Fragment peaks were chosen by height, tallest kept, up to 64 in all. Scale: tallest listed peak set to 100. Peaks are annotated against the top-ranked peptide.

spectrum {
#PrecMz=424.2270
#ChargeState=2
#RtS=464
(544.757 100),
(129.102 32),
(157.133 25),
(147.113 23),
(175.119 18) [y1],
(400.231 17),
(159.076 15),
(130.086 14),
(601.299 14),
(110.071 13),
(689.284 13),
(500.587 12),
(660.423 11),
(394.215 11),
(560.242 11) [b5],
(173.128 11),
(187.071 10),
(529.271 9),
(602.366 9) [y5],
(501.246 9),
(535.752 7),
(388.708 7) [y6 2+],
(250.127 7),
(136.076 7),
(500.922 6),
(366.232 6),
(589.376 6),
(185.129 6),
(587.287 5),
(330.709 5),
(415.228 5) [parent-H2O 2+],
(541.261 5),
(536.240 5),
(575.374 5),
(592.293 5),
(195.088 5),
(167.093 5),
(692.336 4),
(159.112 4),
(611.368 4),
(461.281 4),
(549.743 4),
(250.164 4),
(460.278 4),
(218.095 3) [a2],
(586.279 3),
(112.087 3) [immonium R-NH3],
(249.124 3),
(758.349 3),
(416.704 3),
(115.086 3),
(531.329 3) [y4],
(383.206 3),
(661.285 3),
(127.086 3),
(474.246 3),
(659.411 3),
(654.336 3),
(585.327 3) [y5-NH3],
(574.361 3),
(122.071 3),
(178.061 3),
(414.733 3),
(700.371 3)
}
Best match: AC[+71.0371]ADKLR - 0.40
Measured neutral mass: 846.439 Da

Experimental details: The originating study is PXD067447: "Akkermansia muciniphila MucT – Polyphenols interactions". Sample species: Akkermansia muciniphila ATCC BAA-835. Protease: trypsin. Recorded with HCD fragmentation (instrument: Orbitrap Exploris 480).